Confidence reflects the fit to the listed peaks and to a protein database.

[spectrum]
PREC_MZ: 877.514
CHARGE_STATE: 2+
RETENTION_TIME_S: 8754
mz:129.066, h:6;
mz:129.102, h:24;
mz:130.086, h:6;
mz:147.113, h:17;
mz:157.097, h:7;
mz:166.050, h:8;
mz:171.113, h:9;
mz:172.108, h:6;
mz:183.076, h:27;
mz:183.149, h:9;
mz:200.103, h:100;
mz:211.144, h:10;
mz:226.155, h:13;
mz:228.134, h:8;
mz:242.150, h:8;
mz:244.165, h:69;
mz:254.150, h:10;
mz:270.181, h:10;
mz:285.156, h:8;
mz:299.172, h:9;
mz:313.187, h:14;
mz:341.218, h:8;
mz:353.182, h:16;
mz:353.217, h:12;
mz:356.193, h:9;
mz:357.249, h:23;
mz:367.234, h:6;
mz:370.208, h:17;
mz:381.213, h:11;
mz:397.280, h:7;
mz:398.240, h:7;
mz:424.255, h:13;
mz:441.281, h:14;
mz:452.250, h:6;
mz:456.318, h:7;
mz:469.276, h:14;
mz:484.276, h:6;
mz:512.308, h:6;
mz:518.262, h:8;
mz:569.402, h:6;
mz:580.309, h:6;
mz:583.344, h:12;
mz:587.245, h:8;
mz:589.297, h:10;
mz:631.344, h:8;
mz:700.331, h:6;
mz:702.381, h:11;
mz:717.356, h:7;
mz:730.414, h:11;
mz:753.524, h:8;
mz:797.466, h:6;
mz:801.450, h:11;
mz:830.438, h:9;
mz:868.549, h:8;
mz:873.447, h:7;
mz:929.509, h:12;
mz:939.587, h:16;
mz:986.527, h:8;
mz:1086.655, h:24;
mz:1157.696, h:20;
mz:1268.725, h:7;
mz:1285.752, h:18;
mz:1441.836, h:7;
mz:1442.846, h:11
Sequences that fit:
#1 AQLGVQAFADALLVIPK (very high, 99%)
Molecular formula: C82H136N20O22
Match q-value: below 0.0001
From protein: T-complex protein 1 subunit zeta (cct6a, A0A8C4IQT0)
Taxon: Dicentrarchus labrax
Measured neutral mass: 1753.013 Da
Matched peaks:
200.103: b2
244.165: y2
183.076: b2-NH3
129.102: y1-H2O
1086.655: y10
357.249: y3
1157.696: y11
1285.752: y12
370.208: b4
147.113: y1
353.182: b4-NH3
939.587: y9
469.276: b5
313.187: b3
441.281: a5
226.155: y2-H2O
1442.846: y14 iso1
270.181: int LGV
211.144: int IP
183.149: int IP-CO
356.193: int GVQA
171.113: int LG
299.172: int QLG
868.549: y8
242.150: int QL
228.134: int VQ
753.524: y7
285.156: int GVQ
1441.836: y14
398.240: int QLGV
157.097: int GV
456.318: y4
397.280: int ALLV
1268.725: y12-NH3
452.250: b5-NH3
569.402: y5
130.086: y1-NH3
172.108: a2
580.309: b6-NH3

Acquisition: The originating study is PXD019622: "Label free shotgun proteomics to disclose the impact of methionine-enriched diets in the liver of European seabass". Organism of origin: Dicentrarchus labrax. Liver protein extracted in urea/thiourea/CHAPS, 2-D cleanup, SP3 preparation, Trypsin/LysC digestion; nanoLC on 50 cm C18 EASY-Spray column coupled to Q Exactive, positive DDA top-10 HCD; TOP3 precursor-intensity label-free quantification. Experimental condition: material: liver; time: 85 days of feeding. Peptides were generated by digestion with trypsin. The instrument in this experiment was Q Exactive.